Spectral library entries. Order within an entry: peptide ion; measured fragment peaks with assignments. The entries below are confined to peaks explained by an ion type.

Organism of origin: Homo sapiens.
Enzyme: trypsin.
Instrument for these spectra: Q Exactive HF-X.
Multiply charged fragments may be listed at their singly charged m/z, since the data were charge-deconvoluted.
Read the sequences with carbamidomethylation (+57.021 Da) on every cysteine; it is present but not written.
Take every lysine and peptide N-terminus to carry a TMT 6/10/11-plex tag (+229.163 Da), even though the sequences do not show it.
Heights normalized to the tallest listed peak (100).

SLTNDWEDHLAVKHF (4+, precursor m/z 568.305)
1327.617	6 (b9)
1190.555	6 (b8)
1080.654	8 (y7)
943.596	6 (y6)
830.510	17 (y5)
760.406	43 (b5)
660.405	15 (y3)
641.456	7 (internal-LAVK)
531.336	19 (b3)
528.373	12 (internal-AVK)
513.324	11 (b3-18)
472.299	12 (y6^2)
430.287	36 (b2)
402.292	10 (a2)
382.137	10 (internal-EDH)
364.126	10 (internal-EDH-18)
317.203	29 (b1)
303.146	15 (y2)
230.171	100 (whole tag)
159.092	61 (imm W)
120.081	29 (imm F)
110.071	81 (imm H)
102.055	9 (imm E)
P(correct): 0.99